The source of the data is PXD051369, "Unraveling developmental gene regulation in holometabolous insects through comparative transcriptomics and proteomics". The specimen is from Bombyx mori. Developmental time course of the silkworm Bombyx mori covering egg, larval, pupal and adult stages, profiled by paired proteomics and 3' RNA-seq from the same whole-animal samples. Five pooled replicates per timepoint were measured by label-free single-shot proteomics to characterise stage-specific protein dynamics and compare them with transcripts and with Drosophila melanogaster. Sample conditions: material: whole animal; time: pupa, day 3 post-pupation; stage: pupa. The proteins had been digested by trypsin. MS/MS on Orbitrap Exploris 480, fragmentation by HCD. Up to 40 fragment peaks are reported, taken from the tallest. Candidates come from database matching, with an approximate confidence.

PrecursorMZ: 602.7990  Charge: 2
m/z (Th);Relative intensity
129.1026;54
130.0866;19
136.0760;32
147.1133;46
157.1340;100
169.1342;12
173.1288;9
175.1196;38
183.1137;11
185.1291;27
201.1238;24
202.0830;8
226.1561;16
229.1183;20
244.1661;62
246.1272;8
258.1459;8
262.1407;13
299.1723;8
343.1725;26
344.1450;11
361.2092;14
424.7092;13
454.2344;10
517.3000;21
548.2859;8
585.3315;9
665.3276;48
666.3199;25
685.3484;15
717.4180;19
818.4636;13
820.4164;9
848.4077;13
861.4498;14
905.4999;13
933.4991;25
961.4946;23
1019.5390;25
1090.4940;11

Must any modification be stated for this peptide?
No reportable modification.

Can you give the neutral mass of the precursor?
The m/z less the proton mass (1.00728), all multiplied by 2, is 1203.583 Da.

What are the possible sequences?
LDDPVPNYGSK [confident, 99%]

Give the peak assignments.
147.1133 y1, 454.2344 y4, 665.3276 y6, 861.4498 y8, 229.1183 b2, 344.1450 b3, 129.1026 y1-H2O, 130.0866 y1-NH3, 201.1238 a2, 136.0760 imm(Y)

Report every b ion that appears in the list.
b2 and b3.

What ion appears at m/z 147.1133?
The signal at m/z 147.1133 corresponds to y1, namely the last residue (K), charge 1+.

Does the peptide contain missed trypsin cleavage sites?
None.